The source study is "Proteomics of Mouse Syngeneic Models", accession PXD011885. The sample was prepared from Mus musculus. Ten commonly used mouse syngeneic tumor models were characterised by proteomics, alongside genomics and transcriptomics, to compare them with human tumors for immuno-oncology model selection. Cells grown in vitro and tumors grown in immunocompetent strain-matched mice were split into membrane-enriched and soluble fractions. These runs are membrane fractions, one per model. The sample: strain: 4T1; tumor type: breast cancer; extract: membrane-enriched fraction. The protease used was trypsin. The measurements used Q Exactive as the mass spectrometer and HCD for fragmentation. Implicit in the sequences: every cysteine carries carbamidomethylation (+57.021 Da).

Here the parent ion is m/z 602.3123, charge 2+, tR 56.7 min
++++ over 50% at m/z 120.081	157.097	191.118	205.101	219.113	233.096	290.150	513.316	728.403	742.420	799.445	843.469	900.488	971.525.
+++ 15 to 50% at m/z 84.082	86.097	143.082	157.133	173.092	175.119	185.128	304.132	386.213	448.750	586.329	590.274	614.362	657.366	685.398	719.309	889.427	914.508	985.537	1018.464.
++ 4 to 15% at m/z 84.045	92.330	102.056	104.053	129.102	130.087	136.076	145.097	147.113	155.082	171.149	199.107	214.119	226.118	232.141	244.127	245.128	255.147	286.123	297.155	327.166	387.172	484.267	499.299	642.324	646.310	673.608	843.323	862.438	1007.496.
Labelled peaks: 205.101: a2, 233.096: b2, 971.525: y11, 728.403: y8, 900.488: y10, 799.445: y9, 657.366: y7, 86.097: immonium L/I, 586.329: y6, 304.132: b3, 175.119: y1, 386.213: y4, 226.118: int(ATA-H2O), 214.119: int(AAA), 104.053: immonium M, 387.172: b4-H2O, 255.147: y2-NH3, 286.123: b3-H2O, 499.299: y5, 244.127: int(ATA)
Proposed peptide: TMATAAASIGGPR
Posterior probability: 0.99
Mods: none | Elemental formula: C49H86N16O17S | Calculated mass: 1202.6078 Da | Error: +1.9 ppm | Intensity explained: 38% | Cleavages seen: 9 of 12 | Precursor neutral mass: 1202.610 Da | Stretches of unproven order: T1-M2, G10-P12
Probably co-isolated: FAAATGATPIAGR/2 at m/z 602.33, with 219.113: b2, 232.141: y2, 290.150: b3, 513.316: y5, 614.362: y6, 685.398: y7, 742.420: y8, 843.469: y9, 914.508: y10, 985.537: y11